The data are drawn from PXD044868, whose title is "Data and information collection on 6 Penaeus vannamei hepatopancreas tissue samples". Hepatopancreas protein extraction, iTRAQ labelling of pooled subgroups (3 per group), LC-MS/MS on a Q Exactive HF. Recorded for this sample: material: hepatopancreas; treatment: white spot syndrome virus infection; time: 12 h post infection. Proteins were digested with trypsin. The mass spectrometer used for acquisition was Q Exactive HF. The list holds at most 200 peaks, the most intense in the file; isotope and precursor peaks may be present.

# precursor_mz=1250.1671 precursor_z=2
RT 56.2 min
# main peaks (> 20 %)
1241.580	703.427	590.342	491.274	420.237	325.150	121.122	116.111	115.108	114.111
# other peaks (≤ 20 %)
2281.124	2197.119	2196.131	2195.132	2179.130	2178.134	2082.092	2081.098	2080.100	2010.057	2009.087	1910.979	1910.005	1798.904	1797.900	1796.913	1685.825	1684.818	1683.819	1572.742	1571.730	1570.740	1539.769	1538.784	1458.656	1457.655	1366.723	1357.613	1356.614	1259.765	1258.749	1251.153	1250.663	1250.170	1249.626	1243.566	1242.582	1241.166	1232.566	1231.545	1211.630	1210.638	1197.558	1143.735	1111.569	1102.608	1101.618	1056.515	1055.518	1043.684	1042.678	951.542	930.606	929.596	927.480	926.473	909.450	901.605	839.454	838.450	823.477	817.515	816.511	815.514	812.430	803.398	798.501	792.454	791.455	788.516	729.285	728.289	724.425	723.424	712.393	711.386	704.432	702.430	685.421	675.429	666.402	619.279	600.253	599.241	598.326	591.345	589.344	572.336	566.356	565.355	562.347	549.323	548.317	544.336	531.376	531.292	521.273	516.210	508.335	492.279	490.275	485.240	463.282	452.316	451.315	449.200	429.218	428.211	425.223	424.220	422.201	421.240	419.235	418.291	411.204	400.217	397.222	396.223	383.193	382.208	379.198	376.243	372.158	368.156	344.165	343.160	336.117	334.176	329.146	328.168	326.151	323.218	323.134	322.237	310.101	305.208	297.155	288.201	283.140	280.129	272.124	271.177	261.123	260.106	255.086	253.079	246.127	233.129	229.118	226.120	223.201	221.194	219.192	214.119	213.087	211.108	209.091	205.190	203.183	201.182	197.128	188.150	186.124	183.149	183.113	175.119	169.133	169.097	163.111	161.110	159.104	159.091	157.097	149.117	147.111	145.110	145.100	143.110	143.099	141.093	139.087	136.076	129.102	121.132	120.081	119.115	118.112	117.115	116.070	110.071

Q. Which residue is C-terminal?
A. Arginine (R).

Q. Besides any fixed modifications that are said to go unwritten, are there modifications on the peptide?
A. Yes, it carries an iTRAQ 8-plex tag on the N-terminus and deamidation on N1.

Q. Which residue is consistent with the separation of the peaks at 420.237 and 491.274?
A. That is a gap of 71.037, so it matches alanine (A) (residue mass 71.037).

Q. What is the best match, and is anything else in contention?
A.
1. (+304.21)-N(+0.98)AVILLITDGEENTYPYIR, 99%

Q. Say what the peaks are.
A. 114.11 is reporter; 115.11 is reporter; 116.11 is reporter; 117.12 is reporter; 118.11 is reporter; 119.12 is reporter; 121.12 is reporter; 136.08 is imm(Y); 175.12 is y1; 233.13 is internal YP-CO; 261.12 is internal YP; 271.18 is y2-NH3; 288.20 is y2; 420.24 is b1; 421.24 is b1 iso1; 463.28 is a2; 491.27 is b2; 492.28 is b2 iso1; 531.29 is y4-NH3; 548.32 is y4; 549.32 is y4 iso1; 562.35 is a3; 572.34 is b3-H2O; 590.34 is b3; 591.35 is b3 iso1; 675.43 is a4; 685.42 is b4-H2O; 703.43 is b4; 704.43 is b4 iso1; 711.39 is y5; 712.39 is y5 iso1; 788.52 is a5; 798.50 is b5-H2O; 812.43 is y6; 816.51 is b5; 817.52 is b5 iso1; 901.61 is a6; 909.45 is y7-NH3; 926.47 is y7; 927.48 is y7 iso1; 929.60 is b6; 930.61 is b6 iso1; 1042.68 is b7; 1043.68 is b7 iso1; 1055.52 is y8; 1056.52 is y8 iso1; 1143.74 is b8; 1241.17 is p-H2O^2; 1241.58 is y10; 1242.58 is y10 iso1; 1250.17 is p^2; 1250.66 is p^2 iso1; 1258.75 is b9; 1356.61 is y11; 1357.61 is y11 iso1; 1457.66 is y12; 1458.66 is y12 iso1; 1570.74 is y13; 1571.73 is y13 iso1; 1572.74 is y13 iso2; 1683.82 is y14; 1684.82 is y14 iso1; 1685.83 is y14 iso2; 1796.91 is y15; 1910.01 is y16; 2009.09 is y17; 2080.10 is y18; 2081.10 is y18 iso1; 2082.09 is y18 iso2; 2195.13 is b17-NH3; 2196.13 is b17-NH3 iso1; 2197.12 is b17-NH3 iso2

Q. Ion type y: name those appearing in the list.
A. y1, y2, y4, y5, y6, y7, y8, y10, y11, y12, y13, y14, y15, y16, y17 and y18.

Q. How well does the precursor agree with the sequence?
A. Compared with the calculated m/z (1250.1678), the error amounts to -0.6 ppm.